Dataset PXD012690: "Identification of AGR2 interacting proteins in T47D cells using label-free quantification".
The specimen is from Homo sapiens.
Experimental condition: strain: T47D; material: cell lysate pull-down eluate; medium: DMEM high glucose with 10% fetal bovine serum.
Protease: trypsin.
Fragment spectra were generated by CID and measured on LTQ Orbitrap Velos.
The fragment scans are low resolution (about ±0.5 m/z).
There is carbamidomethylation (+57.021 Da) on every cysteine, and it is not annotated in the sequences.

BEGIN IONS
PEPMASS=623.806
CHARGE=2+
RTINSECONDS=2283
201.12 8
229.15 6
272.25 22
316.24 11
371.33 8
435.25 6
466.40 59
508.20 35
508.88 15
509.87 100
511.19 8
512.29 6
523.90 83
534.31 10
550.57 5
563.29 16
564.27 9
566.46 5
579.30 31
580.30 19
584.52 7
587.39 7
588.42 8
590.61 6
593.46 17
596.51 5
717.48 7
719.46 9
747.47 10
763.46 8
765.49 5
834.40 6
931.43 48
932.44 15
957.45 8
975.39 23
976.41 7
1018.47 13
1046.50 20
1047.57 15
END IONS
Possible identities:
  N[Deamidated]LSPDGQYVPR - 0.95
Molecular formula: C54H83N15O19; Bond coverage: 8 of 10; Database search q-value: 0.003; Source protein: Anterior gradient protein 3 (AGR3, Q8TD06); Protein positions: 108-118; Protein's organism: Homo sapiens; Neutral mass: 1245.597 Da; Order not fixed by the main ion series: G6-Q7, P10-R11
Annotated peaks:
- 201.12: a2
- 229.15: b2
- 272.25: y2
- 316.24: b3
- 371.33: y3
- 466.40: y8++
- 509.87: y9++
- 511.19: b5-NH3
- 534.31: y4
- 566.46: y10++
- 719.46: y6
- 834.40: y7
- 931.43: y8
- 932.44: y8 isotope
- 957.45: b9-H2O
- 975.39: b9
- 976.41: b9 isotope
- 1018.47: y9